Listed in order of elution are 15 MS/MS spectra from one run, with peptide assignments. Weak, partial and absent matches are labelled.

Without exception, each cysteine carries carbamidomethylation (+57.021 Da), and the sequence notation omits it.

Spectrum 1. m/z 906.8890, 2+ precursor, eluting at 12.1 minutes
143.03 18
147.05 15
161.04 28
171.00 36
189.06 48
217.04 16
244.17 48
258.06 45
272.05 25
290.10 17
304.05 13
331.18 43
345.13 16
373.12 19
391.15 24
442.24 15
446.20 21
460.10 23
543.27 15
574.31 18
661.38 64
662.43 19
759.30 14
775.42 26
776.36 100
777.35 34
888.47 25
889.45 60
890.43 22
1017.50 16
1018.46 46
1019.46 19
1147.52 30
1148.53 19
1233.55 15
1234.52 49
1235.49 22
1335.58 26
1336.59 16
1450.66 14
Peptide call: STSSDTSEELN(deam)SQDSPK 90%; alternatively STSSDTSEELNSQ(deam)DSPK 5%
These differ only in where the modification sits.
Order taken from the database: S1-T2
Marked peaks under the best match:
776.36  y7
661.38  y6
889.45  y8
1234.52  y11
189.06  b2
244.17  y2
1018.46  y9
258.06  b3-H2O
331.18  y3
171.00  b2-H2O
777.35  y7 isotope
1147.52  y10
161.04  a2
1335.58  y12
460.10  b5-H2O
890.43  y8 isotope
1235.49  y11 isotope
446.20  y4
662.43  y6 isotope
1148.53  y10 isotope
1019.46  y9 isotope
574.31  y5
1336.59  y12 isotope
345.13  b4-H2O
147.05  y1
759.30  y7-NH3
1450.66  y13

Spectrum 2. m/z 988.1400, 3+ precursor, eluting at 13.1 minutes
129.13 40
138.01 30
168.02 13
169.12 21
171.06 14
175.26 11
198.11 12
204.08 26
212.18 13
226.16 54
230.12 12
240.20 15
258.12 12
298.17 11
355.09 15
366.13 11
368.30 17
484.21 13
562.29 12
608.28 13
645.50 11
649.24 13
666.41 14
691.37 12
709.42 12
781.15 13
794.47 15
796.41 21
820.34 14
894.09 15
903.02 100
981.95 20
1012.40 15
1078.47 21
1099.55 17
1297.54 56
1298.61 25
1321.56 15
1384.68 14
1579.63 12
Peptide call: QEKPAEKPAETPVATSPTSTDSTSGDSSR selected as M+1 90%
Order taken from the database: Q1-E2, K3-T15, P17-T18, T20-D21, S24-R29
Marked peaks:
1297.54  y13
1298.61  y13 isotope
796.41  y8
981.95  precursor-H2O^3+
1099.55  y11
368.30  b3-H2O
240.20  b2-H2O
1012.40  y10
794.47  b7-NH3
1384.68  y14
666.41  b6-NH3
649.24  y13^2+
608.28  y6
709.42  y7
691.37  y7-H2O
230.12  a2
258.12  b2
175.26  y1 or y3^2+

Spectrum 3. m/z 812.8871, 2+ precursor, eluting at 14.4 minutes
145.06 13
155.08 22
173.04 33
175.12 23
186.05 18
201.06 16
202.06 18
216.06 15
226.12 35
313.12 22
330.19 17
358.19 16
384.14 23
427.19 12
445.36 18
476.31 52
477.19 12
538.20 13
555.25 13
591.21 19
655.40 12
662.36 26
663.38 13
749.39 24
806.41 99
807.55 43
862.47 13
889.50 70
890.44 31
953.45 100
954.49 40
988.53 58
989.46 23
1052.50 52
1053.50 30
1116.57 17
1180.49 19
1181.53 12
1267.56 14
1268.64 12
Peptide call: ATANSQVM(ox)GSAN(deam)STLR 98%
Order taken from the database: A1-T2, A3-N4, A11-N12, S13-L15
Marked peaks:
953.45  y9
806.41  y8
476.31  y4
1052.50  y10
807.55  y8 isotope
954.49  y9 isotope
226.12  b3-H2O
173.04  b2
1053.50  y10 isotope
662.36  y6
749.39  y7
175.12  y1
155.08  b2-H2O
591.21  y5 or y11^2+
1180.49  y11
445.36  b5
330.19  a4
358.19  b4
216.06  a3
1267.56  y12
663.38  y6 isotope
145.06  a2
555.25  b6-H2O
427.19  b5-H2O
477.19  y4 isotope
1268.64  y12 isotope
1181.53  y11 isotope
655.40  b7-NH3

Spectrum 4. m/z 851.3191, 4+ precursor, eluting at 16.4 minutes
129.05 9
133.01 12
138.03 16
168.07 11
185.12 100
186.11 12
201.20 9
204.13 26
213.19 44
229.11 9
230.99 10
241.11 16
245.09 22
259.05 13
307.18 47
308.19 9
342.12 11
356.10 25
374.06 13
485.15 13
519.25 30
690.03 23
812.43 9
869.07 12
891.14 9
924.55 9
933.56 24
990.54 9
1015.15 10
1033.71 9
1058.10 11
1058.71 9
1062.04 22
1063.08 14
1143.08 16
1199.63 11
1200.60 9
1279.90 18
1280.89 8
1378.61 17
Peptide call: IVEEDEECDCGSIEDCKNDHCCQPDCK selected as M+1 90%
Order taken from the database: I1-V2, E4-E7, D9-C10, S12-I13, C16-H20, C21-Q23, P24-D25, C26-K27
Marked peaks:
185.12  a2
307.18  y2
213.19  b2
519.25  y4
933.56  y14^2+
1062.04  y17^2+
1279.90  y20^2+
869.07  y13^2+
1199.63  y19^2+
342.12  b3
1033.71  y16^2+
812.43  b20^3+
129.05  y1-H2O
924.55  y14-H2O^2+
891.14  b15^2+

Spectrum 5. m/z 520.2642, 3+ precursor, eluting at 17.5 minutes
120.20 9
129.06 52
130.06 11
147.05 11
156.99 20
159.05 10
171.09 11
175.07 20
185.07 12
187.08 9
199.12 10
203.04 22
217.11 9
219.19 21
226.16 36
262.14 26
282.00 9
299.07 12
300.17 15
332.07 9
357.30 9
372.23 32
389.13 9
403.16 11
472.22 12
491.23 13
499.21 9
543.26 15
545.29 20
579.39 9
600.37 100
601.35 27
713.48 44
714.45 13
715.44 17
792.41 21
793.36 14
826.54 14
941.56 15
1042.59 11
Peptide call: GASDAN(deam)TDLIGGNPKK 90%
Order taken from the database: G1-A2, S3-A5, G12-N13, P14-K15
Marked peaks:
600.37  y6
129.06  b2
713.48  y7
372.23  y3
601.35  y6 isotope
543.26  y5
941.56  y9
826.54  y8
714.45  y7 isotope
147.05  y1
1042.59  y10
579.39  y11^2+
357.30  y7^2+
499.21  b6-H2O

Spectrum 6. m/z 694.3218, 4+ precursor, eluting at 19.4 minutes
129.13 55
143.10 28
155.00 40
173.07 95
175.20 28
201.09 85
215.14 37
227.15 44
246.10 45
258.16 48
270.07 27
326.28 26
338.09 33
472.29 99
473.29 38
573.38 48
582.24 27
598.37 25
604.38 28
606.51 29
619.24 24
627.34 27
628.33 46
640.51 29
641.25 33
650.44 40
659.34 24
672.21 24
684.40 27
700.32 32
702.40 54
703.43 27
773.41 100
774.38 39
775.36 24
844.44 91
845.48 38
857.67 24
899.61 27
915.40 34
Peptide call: AEGAGTEEEGTPKEN(deam)ETQAAAETPEVK 50%; alternatively AEGAGTEEEGTPKENETQAAAETPEVK selected as M+1 25%; alternatively AEGAGTEEEGTPKENETQ(deam)AAAETPEVK 10%
The extra dalton could be deamidation or an isotope peak.
Marked peaks under the best match:
773.41  y7
472.29  y4
173.07  a2
844.44  y8
201.09  b2
129.13  y1-H2O
702.40  y6
573.38  y5
258.16  b3
246.10  y2
774.38  y7 isotope
473.29  y4 isotope
845.48  y8 isotope
915.40  y9
684.40  y6-H2O
703.43  y6 isotope

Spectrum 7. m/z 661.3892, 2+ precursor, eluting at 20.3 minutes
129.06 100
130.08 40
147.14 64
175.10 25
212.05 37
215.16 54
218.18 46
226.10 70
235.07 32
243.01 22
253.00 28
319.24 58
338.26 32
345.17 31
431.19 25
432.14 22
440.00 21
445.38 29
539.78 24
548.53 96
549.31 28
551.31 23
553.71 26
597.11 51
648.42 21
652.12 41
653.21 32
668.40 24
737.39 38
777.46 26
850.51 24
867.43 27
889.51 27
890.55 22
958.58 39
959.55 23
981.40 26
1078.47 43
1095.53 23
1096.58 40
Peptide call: KPHDVAQLITAK selected as M+1 99%
Order taken from the database: D4-A6, Q7-L8
Marked peaks:
129.06  y1-H2O
548.53  y10^2+
226.10  b2
147.14  y1
319.24  y3
597.11  y11^2+
218.18  y2
652.12  precursor-H2O^2+
958.58  y9
345.17  b3-H2O
445.38  b8^2+
889.51  b8
1095.53  y10
959.55  y9 isotope
648.42  b6

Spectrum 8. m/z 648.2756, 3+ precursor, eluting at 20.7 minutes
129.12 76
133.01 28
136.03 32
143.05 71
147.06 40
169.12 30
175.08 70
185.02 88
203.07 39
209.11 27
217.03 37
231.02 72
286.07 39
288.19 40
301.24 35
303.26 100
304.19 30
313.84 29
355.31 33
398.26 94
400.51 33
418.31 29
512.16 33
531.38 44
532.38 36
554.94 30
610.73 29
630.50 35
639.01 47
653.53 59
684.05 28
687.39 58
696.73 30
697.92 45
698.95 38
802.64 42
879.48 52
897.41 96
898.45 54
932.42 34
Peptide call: DDTSMSSGDDEDGVLDKR selected as M+1 99%
Order taken from the database: T3-M5, S7-E11
Marked peaks:
303.26  y2
231.02  b2
175.08  y1
653.53  y12^2+
687.39  y6
531.38  y4
802.64  y7
203.07  a2
630.50  y5
696.73  y13^2+
418.31  y3

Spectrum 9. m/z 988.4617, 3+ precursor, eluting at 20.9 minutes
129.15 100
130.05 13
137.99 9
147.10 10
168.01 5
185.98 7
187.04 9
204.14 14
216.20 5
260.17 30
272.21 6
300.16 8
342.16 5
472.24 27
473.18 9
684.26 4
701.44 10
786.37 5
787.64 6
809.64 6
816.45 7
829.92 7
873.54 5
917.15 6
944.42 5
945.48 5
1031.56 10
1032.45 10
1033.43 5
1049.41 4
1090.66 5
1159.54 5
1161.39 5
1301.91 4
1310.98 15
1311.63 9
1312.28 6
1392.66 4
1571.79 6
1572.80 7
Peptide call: DVKPEDTSCGSQSPSDLQSQDTKPDLK selected as M+1 98%
Order taken from the database: D1-K3, P4-D6, T7-C9, G10-Q12, P14-Q18, T22-K23, P24-D25
Marked peaks:
129.15  y1-H2O
260.17  y2
472.24  y4
1310.98  y24^2+
1032.45  b9
701.44  y6
1031.56  y9
147.10  y1
473.18  y4 isotope
187.04  a2
816.45  y7
829.92  y15^2+
1571.79  y14
944.42  y8
1033.43  b9 isotope
786.37  y14^2+
684.26  b6

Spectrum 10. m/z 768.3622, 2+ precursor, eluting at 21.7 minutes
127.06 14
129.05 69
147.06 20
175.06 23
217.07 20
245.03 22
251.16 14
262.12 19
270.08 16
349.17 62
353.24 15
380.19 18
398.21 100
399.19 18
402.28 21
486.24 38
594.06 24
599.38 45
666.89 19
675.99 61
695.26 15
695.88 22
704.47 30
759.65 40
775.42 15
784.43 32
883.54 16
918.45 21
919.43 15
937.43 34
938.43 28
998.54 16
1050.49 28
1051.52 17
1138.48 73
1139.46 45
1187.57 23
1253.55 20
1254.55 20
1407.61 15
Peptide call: KGPN(deam)GYGFN(deam)LHSDK 98%
Order taken from the database: G5-Y6, G7-N9
Marked peaks:
398.21  b4
1138.48  y10
129.05  y1-H2O
349.17  y3
675.99  y12^2+
599.38  y5
1139.46  y10 isotope
759.65  precursor-H2O^2+
486.24  y4
937.43  b9
704.47  y13^2+
1050.49  b10
1187.57  b11
245.03  y2-NH3
918.45  y8
147.06  y1
1253.55  y11
666.89  y12-H2O^2+
262.12  y2
380.19  b4-H2O
399.19  b4 isotope
1051.52  b10 isotope
695.26  b13^2+ or y13-H2O^2+
1407.61  y13

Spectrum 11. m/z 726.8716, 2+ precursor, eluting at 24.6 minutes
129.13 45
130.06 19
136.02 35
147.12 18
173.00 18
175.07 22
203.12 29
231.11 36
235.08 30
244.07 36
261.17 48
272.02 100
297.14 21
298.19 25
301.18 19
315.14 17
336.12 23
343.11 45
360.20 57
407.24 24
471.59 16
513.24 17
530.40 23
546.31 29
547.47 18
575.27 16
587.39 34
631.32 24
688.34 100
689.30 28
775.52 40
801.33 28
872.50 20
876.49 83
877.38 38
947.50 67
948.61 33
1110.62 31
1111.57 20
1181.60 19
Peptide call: GN(deam)VAYATSTGGIVNK 98%
Order taken from the database: G1-N2, G11-I12
Marked peaks:
272.02  b3
688.34  y7
876.49  y9
947.50  y10
360.20  y3
261.17  y2
129.13  y1-H2O
343.11  b4
775.52  y8
877.38  y9 isotope
244.07  a3
136.02  immonium Y
587.39  y6
948.61  y10 isotope
1110.62  y11
689.30  y7 isotope
530.40  y5
1111.57  y11 isotope
1181.60  y12
173.00  b2
147.12  y1
513.24  y5-NH3
315.14  a4

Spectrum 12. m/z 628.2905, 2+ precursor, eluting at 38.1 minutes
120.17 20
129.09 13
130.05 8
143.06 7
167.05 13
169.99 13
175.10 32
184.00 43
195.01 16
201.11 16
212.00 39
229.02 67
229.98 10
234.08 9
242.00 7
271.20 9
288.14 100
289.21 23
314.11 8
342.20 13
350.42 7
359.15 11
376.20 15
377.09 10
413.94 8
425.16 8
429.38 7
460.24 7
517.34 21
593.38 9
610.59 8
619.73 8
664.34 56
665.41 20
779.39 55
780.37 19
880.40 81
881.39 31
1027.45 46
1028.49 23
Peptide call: NNFTDFNN(deam)IR 95%; alternatively NNFTDFN(deam)NIR 5%
These differ only in where the modification sits.
Order taken from the database: N7-N8
Marked peaks under the best match:
288.14  y2
880.40  y7
229.02  b2
664.34  y5
779.39  y6
1027.45  y8
212.00  b2-NH3
175.10  y1
881.39  y7 isotope
1028.49  y8 isotope
517.34  y4
665.41  y5 isotope
120.17  immonium F
780.37  y6 isotope
201.11  a2
376.20  b3
359.15  b3-NH3
271.20  y2-NH3
460.24  b4-NH3

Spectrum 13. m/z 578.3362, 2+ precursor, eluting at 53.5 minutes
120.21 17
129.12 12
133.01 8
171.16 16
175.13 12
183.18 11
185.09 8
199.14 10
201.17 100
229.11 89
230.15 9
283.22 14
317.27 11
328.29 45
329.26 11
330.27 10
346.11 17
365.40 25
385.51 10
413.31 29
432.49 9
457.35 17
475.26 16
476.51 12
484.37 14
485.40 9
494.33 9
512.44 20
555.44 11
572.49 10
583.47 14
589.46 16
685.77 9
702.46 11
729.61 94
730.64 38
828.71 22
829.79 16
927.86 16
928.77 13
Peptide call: DIVVPSLN(deam)VAK 95%
Order taken from the database: D1-I2, P5-L7, V9-K11
Marked peaks:
201.17  a2
729.61  y7
229.11  b2
328.29  b3
730.64  y7 isotope
365.40  y7^2+
828.71  y8
927.86  y9
317.27  y3
432.49  y4

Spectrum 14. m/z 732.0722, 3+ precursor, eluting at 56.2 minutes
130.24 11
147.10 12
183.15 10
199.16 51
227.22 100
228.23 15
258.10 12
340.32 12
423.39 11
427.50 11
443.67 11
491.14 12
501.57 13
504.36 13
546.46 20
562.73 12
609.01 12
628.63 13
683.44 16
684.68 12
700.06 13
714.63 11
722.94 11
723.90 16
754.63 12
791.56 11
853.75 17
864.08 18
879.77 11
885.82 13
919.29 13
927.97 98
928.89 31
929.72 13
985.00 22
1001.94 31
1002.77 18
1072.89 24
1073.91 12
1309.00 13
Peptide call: ILIPGIYDHVAPLTEEERK selected as M+1 90%
Order taken from the database: P4-D8, H9-V10, P12-L13, T14-R18
Marked peaks:
227.22  b2
927.97  y16^2+
199.16  a2
1001.94  y8
1072.89  y9
1002.77  y8 isotope
683.44  b18^3+
501.57  y8^2+
1309.00  y11
885.82  b8
1073.91  y9 isotope
340.32  b3
443.67  b8^2+
791.56  y6

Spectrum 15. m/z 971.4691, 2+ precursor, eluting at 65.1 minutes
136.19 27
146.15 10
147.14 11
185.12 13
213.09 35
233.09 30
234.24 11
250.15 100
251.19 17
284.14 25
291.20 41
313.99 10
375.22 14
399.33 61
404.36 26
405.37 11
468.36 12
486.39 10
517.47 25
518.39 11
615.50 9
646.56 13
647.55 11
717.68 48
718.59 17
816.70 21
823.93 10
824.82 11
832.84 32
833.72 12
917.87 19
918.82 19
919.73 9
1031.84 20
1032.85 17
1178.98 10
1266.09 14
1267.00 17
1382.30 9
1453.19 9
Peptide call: NYPDADSFNTVAEIIGSK selected as M+1 98%
Order taken from the database: N1-Y2, D4-D6, G16-S17
Marked peaks:
250.15  a2
717.68  y7
291.20  y3
832.84  y16^2+
136.19  immonium Y
404.36  y4
517.47  y5
816.70  y8
1031.84  y10
917.87  y9
718.59  y7 isotope
1032.85  y10 isotope
1266.09  y12
375.22  b3
646.56  y6
147.14  y1
518.39  y5 isotope
1178.98  y11

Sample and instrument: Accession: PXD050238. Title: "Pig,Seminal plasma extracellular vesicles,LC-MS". The biological source of the sample is Sus scrofa domesticus. Proteomics of seminal plasma extracellular vesicles from boars with extremely high or low sperm motility, to find protein biomarkers related to sperm motility. Twelve boars were studied, six per motility group. Extracellular vesicles isolated from seminal plasma by differential ultracentrifugation and 0.22 µm filtration; lysed in 8 M urea, reduced, alkylated, trypsin-digested by FASP; C18 nano-LC with 12-step separation on Orbitrap Fusion, data-dependent MS/MS. Conditions of this sample: strain: Yorkshire; material: seminal plasma extracellular vesicles; extract: ultracentrifugation-isolated vesicles, urea lysis, FASP trypsin digest. The peptides come from proteins digested with trypsin. Setup: Orbitrap Fusion, HCD. MS2 resolution: low (0.5 m/z tolerance).